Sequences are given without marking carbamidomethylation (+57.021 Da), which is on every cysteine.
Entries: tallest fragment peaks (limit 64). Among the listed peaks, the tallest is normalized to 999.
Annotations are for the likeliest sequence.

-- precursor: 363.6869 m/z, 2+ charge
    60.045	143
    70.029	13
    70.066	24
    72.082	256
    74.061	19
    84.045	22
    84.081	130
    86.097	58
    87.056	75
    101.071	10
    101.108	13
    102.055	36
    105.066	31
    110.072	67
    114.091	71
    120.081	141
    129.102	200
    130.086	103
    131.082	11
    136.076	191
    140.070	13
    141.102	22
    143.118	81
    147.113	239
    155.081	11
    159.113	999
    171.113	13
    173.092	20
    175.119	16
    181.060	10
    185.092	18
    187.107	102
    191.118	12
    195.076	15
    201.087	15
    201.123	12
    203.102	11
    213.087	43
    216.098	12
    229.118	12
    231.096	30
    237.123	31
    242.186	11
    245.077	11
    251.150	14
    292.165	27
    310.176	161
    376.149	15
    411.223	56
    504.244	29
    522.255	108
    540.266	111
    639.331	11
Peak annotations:
y1+ +R 175.119
y5+ 540.266
y6+ +V 639.331
b2+ +SV 187.107
a1+ 60.045
a2+ 159.113
imm(V) 72.082
imm(N) 87.056
imm(H) 110.072
Putative peptide: SVHGNGR
Match probability: 80%
Observed mass: 725.359 Da

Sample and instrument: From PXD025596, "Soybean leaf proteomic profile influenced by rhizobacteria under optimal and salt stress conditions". Taxon: Glycine max. The sample was digested using trypsin. Acquisition instrument: Q Exactive HF.